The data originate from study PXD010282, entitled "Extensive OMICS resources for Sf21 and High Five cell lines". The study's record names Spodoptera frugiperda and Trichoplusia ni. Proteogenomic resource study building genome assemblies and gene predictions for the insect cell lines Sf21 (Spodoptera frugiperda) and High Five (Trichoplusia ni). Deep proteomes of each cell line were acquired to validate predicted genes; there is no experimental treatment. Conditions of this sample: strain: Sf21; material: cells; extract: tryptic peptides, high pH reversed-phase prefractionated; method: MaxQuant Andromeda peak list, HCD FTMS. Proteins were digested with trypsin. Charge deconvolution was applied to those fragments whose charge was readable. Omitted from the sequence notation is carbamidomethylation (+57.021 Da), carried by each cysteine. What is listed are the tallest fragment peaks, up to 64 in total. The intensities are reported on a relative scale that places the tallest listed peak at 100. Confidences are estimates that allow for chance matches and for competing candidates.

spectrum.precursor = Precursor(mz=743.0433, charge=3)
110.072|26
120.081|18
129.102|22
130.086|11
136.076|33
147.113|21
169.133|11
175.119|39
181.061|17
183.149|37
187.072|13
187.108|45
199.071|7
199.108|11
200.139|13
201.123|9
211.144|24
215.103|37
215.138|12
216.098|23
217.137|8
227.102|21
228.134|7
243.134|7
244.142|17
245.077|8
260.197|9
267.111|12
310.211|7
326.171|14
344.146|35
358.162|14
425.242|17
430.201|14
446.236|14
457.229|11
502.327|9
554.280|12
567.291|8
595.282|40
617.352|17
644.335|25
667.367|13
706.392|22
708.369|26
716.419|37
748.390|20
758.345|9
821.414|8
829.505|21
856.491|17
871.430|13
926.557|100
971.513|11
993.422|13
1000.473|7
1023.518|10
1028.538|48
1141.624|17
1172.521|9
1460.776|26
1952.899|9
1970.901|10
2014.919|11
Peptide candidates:
- ISQHELYEDGEPLVDELLK - secure, 99%
Chemical formula: C99H155N23O35; Explained intensity: 44%; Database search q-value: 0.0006; Observed mass: 2226.108 Da; Residues whose order the peaks leave open: I1-S2, Q3-E5, D9-G10, E16-L17
Fragment annotation:
110.072|26 imm H
120.081|18 none
129.102|22 y(1)-H2O
130.086|11 y(1)-NH3
136.076|33 imm Y
147.113|21 y(1)
169.133|11 none
175.119|39 none
181.061|17 none
183.149|37 none
187.072|13 none
187.108|45 none
199.071|7 none
199.108|11 none
200.139|13 none
201.123|9 b(2)
211.144|24 none
215.103|37 none
215.138|12 none
216.098|23 none
217.137|8 none
227.102|21 none
228.134|7 none
243.134|7 none
244.142|17 none
245.077|8 none
260.197|9 y(2)
267.111|12 none
310.211|7 internal PLV
326.171|14 none
344.146|35 internal VDE
358.162|14 internal DEL
425.242|17 internal PLVD
430.201|14 none
446.236|14 none
457.229|11 internal LVDE
502.327|9 y(4)
554.280|12 internal PLVDE
567.291|8 a(5)
595.282|40 b(5)
617.352|17 y(5)
644.335|25 none
667.367|13 internal PLVDEL
706.392|22 none
708.369|26 b(6)
716.419|37 y(6)
748.390|20 none
758.345|9 none
821.414|8 none
829.505|21 y(7)
856.491|17 none
871.430|13 b(7)
926.557|100 y(8)
971.513|11 none
993.422|13 none
1000.473|7 b(8)
1023.518|10 none
1028.538|48 none
1141.624|17 none
1172.521|9 b(10)
1460.776|26 none
1952.899|9 none
1970.901|10 none
2014.919|11 none